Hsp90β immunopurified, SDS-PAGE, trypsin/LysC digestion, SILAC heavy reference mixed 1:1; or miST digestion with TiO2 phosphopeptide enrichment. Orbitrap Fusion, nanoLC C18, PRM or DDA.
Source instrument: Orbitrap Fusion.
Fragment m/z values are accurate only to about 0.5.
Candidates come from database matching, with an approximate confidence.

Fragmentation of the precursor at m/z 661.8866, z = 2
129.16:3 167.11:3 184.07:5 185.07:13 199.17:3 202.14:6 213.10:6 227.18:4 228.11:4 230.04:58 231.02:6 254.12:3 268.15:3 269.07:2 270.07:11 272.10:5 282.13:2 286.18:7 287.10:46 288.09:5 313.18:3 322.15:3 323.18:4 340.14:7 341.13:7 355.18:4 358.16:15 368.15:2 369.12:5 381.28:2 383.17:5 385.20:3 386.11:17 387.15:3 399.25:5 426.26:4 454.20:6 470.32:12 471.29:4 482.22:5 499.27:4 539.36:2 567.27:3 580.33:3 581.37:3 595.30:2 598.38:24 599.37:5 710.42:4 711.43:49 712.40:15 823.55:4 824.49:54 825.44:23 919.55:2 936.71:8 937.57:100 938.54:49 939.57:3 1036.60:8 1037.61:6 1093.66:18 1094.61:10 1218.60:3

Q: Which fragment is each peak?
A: 937.57 y8 | 230.04 b2 | 824.49 y7 | 938.54 y8 isotope | 711.43 y6 | 287.10 b3 | 598.38 y5 | 825.44 y7 isotope | 1093.66 y10 | 386.11 b4 | 358.16 a4 | 712.40 y6 isotope | 185.07 y1 | 470.32 y4 | 270.07 b3-NH3 | 1094.61 y10 isotope | 1036.60 y9 | 286.18 y2 | 202.14 a2 | 1037.61 b10 | 213.10 b2-NH3 | 482.22 b5-NH3 | 369.12 b4-NH3 | 599.37 y5 isotope | 399.25 y3 | 499.27 b5 | 581.37 y5-NH3 | 580.33 y5-H2O | 387.15 b4 isotope | 167.11 y1-H2O | 268.15 y2-H2O | 368.15 b4-H2O | 595.30 b6-NH3 | 381.28 y3-H2O | 919.55 y8-H2O

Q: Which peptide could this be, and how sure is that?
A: {"NDGVLLLQALTR[Label:13C(6)15N(4)]": "99%"}

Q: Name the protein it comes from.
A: General vesicular transport factor p115 (USO1, O60763), residues 184 to 195.